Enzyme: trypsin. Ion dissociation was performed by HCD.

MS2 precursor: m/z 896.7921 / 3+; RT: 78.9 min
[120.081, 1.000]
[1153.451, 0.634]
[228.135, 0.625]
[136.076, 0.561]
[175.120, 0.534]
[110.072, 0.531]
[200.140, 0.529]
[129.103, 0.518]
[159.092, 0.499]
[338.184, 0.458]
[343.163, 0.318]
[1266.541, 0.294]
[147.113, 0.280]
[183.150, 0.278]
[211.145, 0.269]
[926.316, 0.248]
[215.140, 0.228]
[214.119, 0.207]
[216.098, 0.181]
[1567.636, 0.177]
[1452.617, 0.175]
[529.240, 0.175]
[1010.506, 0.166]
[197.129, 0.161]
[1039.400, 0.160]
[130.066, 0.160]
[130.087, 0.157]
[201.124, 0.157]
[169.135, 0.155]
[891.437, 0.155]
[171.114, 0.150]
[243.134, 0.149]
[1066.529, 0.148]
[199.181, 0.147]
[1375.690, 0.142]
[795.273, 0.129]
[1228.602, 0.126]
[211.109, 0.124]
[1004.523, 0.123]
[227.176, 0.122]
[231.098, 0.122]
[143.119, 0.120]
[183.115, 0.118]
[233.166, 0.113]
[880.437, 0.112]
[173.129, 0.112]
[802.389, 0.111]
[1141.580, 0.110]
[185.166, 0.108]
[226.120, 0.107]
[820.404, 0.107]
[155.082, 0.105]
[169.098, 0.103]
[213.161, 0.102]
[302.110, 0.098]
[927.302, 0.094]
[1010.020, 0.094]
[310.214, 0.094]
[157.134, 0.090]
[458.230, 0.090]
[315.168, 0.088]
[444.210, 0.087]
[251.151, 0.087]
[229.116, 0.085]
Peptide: VNTEILGVSVDSVFSHLAW[+15.9949]VQTDR 70%
Peak assignments: F immonium = 120.081, y1 = 175.120, H immonium = 110.072, W immonium = 159.092, int SHL = 338.184, b2 = 214.119, y7 = 891.437, y11 = 1375.690, y10 = 1228.602, y8 = 1004.523, y6-H2O = 802.389, y9 = 1141.580, y6 = 820.404, y18++ = 1010.020, int NTEI = 458.230, b3 = 315.168, b4 = 444.210